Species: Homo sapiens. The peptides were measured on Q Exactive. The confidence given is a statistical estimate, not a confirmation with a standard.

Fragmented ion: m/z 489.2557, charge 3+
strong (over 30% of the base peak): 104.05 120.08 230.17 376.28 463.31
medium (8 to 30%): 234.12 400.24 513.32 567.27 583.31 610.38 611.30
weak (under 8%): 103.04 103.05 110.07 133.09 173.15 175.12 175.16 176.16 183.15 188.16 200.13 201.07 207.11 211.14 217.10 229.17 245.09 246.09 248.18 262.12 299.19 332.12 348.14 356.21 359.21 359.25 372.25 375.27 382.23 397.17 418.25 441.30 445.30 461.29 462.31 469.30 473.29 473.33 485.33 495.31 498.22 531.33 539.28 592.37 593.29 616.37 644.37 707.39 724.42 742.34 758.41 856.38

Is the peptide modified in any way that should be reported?
Yes, the peptide is modified: a TMT 6/10/11-plex tag on the N-terminus, phosphorylation on S1 and a TMT 6/10/11-plex tag on K8.

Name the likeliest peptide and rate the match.
#1 [TMT6plex]-S[Phospho]TLMNFSK[TMT6plex]	98%

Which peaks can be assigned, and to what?
104.05 is imm. M; 120.08 is imm. F; 230.17 is whole tag; 234.12 is internal-NF-CO; 246.09 is internal-MN; 262.12 is internal-NF; 359.25 is y1-NH3; 376.28 is y1; 397.17 is b1; 400.24 is b2-H3PO4; 445.30 is y2-H2O; 463.31 is y2; 498.22 is b2; 513.32 is b3-H3PO4; 583.31 is a3; 592.37 is y3-H2O; 593.29 is b3-H2O; 610.38 is y3; 611.30 is b3; 644.37 is b4-H3PO4; 707.39 is y4-NH3; 724.42 is y4; 742.34 is b4; 758.41 is b5-H3PO4; 856.38 is b5

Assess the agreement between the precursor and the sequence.
The expected m/z is 489.2557, making the error -0.1 ppm.